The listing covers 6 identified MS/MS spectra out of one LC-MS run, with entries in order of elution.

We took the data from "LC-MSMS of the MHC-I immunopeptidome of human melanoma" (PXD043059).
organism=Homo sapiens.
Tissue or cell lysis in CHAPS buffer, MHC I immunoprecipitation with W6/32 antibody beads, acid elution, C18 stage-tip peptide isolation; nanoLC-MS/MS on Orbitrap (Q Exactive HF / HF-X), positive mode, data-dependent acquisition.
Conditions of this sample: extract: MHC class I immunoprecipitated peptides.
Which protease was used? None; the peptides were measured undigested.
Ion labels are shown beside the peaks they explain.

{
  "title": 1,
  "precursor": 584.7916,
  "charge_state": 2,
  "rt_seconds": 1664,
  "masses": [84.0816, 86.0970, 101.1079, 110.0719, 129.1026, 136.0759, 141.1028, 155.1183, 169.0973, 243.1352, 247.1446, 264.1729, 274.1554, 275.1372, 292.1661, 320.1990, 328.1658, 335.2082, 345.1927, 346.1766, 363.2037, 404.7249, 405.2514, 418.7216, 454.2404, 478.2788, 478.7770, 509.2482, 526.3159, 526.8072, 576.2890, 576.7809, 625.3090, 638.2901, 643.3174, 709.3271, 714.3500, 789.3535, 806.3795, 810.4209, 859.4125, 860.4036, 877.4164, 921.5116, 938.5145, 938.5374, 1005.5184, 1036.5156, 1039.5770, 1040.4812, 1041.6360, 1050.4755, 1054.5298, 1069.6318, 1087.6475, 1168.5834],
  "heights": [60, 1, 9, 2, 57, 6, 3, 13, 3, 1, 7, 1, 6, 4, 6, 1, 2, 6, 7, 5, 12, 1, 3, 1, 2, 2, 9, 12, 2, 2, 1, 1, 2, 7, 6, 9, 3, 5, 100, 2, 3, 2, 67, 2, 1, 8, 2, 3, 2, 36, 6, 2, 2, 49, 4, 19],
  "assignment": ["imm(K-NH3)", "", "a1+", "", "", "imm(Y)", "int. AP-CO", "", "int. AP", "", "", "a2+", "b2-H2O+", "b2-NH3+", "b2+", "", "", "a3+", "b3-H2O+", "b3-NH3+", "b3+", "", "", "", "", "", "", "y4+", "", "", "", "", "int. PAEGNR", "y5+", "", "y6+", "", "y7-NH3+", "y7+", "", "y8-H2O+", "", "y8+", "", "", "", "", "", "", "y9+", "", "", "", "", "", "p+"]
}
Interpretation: KYAPAEGNRY
Conf.: almost certain
Other candidates: none
Modifications: none; Theoretical neutral mass: 1167.5673 Da; Mass error: +1.2 ppm; Organism: Homo sapiens; Order taken from the database: G7-Y10

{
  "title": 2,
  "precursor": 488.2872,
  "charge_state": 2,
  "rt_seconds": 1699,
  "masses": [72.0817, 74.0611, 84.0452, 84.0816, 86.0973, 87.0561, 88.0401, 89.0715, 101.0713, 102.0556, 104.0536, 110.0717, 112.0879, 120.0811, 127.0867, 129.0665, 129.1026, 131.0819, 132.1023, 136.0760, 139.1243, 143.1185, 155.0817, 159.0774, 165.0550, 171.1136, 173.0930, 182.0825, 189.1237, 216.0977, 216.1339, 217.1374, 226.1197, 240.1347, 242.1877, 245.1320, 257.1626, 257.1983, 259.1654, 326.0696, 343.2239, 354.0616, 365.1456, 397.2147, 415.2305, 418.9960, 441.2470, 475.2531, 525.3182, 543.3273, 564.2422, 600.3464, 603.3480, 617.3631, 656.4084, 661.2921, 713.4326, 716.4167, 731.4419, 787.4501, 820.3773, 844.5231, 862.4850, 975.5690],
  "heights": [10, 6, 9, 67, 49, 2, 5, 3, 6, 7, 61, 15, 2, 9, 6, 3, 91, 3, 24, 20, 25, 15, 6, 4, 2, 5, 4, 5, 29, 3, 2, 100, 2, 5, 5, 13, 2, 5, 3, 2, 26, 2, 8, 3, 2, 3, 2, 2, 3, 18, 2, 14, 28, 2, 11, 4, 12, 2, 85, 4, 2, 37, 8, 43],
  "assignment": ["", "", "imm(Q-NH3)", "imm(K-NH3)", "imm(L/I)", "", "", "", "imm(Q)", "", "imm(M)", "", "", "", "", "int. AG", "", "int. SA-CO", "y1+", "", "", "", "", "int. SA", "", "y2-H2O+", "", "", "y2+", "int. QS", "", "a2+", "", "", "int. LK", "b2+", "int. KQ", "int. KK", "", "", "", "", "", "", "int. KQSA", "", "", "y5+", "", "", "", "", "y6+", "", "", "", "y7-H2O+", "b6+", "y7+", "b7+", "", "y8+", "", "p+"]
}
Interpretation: MLKKQSAGL
Conf.: almost certain
Other candidates: none
Modifications: none; Theoretical neutral mass: 974.5583 Da; Mass error: +1.6 ppm; Organism: Homo sapiens; Order taken from the database: Q5-S6

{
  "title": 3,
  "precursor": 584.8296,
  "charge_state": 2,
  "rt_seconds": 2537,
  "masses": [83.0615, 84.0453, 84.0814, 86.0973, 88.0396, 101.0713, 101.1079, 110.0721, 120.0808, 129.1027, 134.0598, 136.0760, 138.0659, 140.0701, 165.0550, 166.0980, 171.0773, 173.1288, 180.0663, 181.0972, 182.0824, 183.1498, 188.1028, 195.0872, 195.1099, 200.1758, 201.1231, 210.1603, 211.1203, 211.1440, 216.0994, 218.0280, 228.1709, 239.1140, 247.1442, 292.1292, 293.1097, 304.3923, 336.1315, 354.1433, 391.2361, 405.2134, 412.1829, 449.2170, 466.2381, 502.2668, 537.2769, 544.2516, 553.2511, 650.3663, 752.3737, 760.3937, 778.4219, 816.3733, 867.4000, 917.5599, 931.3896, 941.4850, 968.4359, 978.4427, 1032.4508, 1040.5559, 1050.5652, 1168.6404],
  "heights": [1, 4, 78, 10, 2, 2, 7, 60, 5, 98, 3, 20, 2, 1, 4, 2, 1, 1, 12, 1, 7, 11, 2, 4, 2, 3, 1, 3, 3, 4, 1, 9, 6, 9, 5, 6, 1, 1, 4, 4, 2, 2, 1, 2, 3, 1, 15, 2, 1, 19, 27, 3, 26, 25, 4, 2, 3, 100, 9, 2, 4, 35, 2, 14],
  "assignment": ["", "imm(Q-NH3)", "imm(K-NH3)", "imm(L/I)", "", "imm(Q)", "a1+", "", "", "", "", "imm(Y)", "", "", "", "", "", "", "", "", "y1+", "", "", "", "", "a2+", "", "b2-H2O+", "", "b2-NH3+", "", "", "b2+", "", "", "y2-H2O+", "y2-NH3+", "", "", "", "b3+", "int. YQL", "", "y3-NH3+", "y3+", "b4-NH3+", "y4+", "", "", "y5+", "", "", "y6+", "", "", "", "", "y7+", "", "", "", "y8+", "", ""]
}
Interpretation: KVYQLARQY
Conf.: almost certain
Other candidates: none
Modifications: none; Theoretical neutral mass: 1167.6400 Da; Mass error: +3.9 ppm; Organism: Homo sapiens; Order taken from the database: R7-Q8

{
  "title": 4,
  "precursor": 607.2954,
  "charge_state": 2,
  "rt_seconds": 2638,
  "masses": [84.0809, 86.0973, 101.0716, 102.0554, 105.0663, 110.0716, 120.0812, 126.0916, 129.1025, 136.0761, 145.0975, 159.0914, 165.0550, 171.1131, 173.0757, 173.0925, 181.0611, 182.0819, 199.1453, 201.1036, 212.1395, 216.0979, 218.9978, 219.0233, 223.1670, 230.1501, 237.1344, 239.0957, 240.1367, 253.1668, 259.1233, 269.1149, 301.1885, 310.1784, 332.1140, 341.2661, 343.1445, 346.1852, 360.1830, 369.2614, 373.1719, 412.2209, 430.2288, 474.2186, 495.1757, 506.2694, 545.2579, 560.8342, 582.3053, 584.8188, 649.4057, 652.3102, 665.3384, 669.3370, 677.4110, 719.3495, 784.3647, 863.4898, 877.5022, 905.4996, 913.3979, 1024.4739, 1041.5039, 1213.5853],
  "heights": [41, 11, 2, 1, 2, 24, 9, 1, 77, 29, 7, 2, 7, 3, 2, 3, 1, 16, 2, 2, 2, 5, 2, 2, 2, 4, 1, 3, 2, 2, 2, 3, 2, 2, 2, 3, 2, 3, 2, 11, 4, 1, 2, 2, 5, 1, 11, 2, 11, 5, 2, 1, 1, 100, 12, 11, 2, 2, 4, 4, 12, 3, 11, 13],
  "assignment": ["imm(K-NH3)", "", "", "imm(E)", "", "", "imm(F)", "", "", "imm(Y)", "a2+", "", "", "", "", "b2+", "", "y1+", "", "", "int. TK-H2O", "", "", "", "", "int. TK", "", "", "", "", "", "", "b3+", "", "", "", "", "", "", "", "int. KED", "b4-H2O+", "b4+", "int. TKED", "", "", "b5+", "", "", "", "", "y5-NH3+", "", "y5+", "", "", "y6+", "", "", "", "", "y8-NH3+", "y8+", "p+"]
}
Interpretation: ATKEDPRSFY
Conf.: almost certain
Other candidates: none
Modifications: none; Theoretical neutral mass: 1212.5775 Da; Mass error: -1.0 ppm; Organism: Homo sapiens; Order taken from the database: A1-T2, P6-F9

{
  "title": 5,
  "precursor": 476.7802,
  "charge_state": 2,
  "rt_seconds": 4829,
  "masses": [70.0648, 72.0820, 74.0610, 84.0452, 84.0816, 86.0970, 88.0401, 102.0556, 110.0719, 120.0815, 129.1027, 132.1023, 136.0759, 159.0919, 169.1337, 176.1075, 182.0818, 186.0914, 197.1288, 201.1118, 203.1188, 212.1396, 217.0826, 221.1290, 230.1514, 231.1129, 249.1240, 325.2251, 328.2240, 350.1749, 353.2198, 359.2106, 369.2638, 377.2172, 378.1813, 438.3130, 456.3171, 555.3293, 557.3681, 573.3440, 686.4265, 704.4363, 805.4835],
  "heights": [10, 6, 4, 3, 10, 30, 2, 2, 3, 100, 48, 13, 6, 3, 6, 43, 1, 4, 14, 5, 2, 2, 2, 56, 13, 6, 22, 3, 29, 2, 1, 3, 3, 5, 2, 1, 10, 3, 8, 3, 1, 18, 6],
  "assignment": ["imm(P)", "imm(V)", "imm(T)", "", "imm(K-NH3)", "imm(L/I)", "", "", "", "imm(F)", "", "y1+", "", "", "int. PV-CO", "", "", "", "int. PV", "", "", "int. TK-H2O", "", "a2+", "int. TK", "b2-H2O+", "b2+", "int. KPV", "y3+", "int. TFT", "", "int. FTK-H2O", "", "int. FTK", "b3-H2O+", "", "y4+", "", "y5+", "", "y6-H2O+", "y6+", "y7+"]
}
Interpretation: FTFTKPVL
Conf.: almost certain
Other candidates: none
Modifications: none; Theoretical neutral mass: 951.5430 Da; Mass error: +3.0 ppm; Organism: Homo sapiens; Order taken from the database: P6-V7

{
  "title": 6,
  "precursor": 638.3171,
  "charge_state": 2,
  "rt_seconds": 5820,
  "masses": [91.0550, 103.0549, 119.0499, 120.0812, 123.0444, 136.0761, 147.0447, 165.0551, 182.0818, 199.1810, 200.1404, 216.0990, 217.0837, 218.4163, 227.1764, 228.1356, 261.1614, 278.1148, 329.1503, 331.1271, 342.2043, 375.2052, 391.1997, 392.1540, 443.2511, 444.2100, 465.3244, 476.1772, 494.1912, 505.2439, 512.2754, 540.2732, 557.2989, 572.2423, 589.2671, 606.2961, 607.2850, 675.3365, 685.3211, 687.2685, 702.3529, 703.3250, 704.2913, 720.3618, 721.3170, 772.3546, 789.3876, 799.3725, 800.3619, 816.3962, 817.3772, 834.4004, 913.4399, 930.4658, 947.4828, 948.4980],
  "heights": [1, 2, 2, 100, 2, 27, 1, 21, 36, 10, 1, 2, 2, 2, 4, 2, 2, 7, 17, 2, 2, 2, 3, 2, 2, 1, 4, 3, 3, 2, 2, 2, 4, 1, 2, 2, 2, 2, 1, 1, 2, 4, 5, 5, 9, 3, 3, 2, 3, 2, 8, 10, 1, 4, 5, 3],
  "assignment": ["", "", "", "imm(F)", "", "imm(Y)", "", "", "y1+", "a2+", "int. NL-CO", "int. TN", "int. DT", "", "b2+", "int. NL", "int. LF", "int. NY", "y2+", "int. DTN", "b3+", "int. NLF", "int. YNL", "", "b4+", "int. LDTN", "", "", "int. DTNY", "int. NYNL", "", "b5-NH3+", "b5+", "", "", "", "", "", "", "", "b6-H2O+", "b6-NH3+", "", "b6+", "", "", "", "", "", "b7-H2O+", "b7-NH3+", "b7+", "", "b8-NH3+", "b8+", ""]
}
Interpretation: LLDTNYNLFY
Conf.: almost certain
Other candidates: none
Modifications: none; Theoretical neutral mass: 1274.6183 Da; Mass error: +1.1 ppm; Organism: Homo sapiens; Order taken from the database: none